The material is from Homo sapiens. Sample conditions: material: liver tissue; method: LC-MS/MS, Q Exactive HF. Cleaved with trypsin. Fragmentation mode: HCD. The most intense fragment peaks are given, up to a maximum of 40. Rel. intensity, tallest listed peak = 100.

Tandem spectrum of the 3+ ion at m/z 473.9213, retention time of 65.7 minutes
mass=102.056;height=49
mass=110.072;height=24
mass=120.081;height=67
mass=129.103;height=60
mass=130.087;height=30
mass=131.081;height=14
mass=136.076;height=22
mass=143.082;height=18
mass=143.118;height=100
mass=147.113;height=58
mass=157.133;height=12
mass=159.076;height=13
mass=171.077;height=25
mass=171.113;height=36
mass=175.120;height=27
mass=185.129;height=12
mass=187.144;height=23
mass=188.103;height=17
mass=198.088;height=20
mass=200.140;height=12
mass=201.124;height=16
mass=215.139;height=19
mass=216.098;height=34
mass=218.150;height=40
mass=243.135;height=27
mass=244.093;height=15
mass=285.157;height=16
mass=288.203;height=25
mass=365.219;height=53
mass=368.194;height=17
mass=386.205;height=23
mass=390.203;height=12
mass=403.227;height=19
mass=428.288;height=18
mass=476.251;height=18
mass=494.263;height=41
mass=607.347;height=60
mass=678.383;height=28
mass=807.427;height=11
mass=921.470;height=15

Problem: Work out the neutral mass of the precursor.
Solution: Mass (neutral) 1418.742 Da, computed as (m/z − 1.00728) × 3.

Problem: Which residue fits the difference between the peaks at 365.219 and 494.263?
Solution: The two peaks differ by 129.044; this matches glutamate (E), residue mass 129.043.

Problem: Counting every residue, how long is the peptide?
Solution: 13 residues.

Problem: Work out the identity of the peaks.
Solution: immonium E = 102.056, immonium F = 120.081, y1-H2O = 129.103, y1-NH3 = 130.087, a2 = 143.118, y1 = 147.113, internal AL-CO = 157.133, b2 = 171.113, internal AL = 185.129, internal TL-CO = 187.144, internal NT-CO = 188.103, internal NT-H2O = 198.088, y2-H2O = 200.140, y2-NH3 = 201.124, internal TL = 215.139, internal NT = 216.098, y2 = 218.150, internal LE = 243.135, internal NE = 244.093, b3 = 285.157, y3 = 365.219, b4-H2O = 368.194, b4 = 386.205, internal LEF = 390.203, y4-H2O = 476.251, y4 = 494.263, y5 = 607.347, y6 = 678.383, y7 = 807.427, y8 = 921.470

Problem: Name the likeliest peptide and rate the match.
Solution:
- AVNTLNEALEFAK (confidence 0.99)